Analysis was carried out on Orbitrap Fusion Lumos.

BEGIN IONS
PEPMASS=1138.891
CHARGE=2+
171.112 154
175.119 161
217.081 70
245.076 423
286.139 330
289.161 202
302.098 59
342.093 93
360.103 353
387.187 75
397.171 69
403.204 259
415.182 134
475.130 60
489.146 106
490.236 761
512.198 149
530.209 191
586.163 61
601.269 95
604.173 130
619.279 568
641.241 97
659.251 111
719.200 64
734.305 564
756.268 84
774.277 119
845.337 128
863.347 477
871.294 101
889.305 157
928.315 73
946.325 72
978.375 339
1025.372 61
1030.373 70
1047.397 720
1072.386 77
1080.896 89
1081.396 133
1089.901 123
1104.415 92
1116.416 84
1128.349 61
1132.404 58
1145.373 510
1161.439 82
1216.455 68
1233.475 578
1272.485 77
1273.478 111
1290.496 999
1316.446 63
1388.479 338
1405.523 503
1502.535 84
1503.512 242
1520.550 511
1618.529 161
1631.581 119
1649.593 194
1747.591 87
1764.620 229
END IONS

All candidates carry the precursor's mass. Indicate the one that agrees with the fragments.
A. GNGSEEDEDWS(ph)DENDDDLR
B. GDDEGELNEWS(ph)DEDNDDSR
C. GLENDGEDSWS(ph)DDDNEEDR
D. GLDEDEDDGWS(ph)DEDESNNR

D - GLDEDEDDGWS(ph)DEDESNNR. The matched b and y ions number 1 for A, 1 for B, 2 for C and 21 for D.

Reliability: firm, 99%
Labelled peaks:
| m/z | ion |
|---|---|
| 1290.496 | y11-H3PO4 |
| 490.236 | y4 |
| 1047.397 | y9-H3PO4 |
| 1233.475 | y10-H3PO4 |
| 619.279 | y5 |
| 734.305 | y6 |
| 1520.550 | y13-H3PO4 |
| 1145.373 | y9 |
| 1405.523 | y12-H3PO4 |
| 863.347 | y7 |
| 245.076 | internal DE |
| 360.103 | internal DED |
| 978.375 | y8 |
| 1388.479 | y11 |
| 286.139 | b3 |
| 403.204 | y3 |
| 1503.512 | y12 |
| 1764.620 | y15-H3PO4 |
| 289.161 | y2 |
| 1649.593 | y14-H3PO4 |
| 530.209 | b5 |
| 175.119 | y1 |
| 1618.529 | y13 |
| 889.305 | b8 |
| 171.112 | b2 |
| 512.198 | b5-H2O |
| 415.182 | b4 |
| 845.337 | y7-H2O |
| 1089.901 | parent-H3PO4++ |
| 774.277 | b7 |
| 659.251 | b6 |
| 489.146 | internal DEDE |
| 871.294 | b8-H2O |
| 641.241 | b6-H2O |
| 601.269 | y5-H2O |
| 342.093 | internal DED-H2O |
| 1104.415 | a10 |
| 756.268 | b7-H2O |
| 387.187 | a4 |
| 928.315 | b9-H2O |
| 946.325 | b9 |
| 217.081 | internal ES |
| 397.171 | b4-H2O |
| 1316.446 | b12-H3PO4 |
| 1128.349 | y9-NH3 |
| 475.130 | internal DEDD |
| 1132.404 | b10 |